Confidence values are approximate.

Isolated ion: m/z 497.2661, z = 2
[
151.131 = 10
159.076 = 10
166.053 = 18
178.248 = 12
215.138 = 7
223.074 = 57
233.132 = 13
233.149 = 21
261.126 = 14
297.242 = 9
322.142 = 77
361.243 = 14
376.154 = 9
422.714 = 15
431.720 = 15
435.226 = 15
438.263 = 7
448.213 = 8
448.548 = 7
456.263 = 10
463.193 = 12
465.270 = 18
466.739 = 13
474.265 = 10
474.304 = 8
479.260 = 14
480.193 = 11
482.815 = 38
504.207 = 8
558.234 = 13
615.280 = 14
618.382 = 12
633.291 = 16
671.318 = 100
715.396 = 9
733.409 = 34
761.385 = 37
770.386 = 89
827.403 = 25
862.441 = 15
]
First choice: M(+15.99)LDGTVKTI
Probability correct: 99%
Molecular formula: C42H76N10O15S; Precursor error: -3.6 ppm; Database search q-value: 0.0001; Protein match: Talin-1 (TLN1, Q9Y490); Location: 92-100; Measured neutral mass: 992.518 Da; Order not fixed by the main ion series: M1-L2, G4-V6
Peaks accounted for:
761.385,b7
733.409,y7
233.149,y2
465.270,precursor-CH4SO(2+)
633.291,b6
431.720,b8(2+)
422.714,b8-H2O(2+)
862.441,b8
261.126,b2
615.280,b6-H2O
361.243,y3
233.132,a2
618.382,y6
715.396,y7-H2O
376.154,b3
215.138,y2-H2O

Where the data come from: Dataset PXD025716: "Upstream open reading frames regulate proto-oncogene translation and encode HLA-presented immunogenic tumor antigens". The sample material stems from Homo sapiens. Sample conditions: material: CD34-enriched hematopoietic progenitor cells from mobilized blood; clinical group: benign (no hematological malignancy); extract: HLA class I peptides (W6/32 immunoaffinity); method: nano-LC-MS/MS, Orbitrap Fusion Lumos, CID, positive. The peptides under study were measured in the absence of a protease digestion step. Fragmentation mode: CID.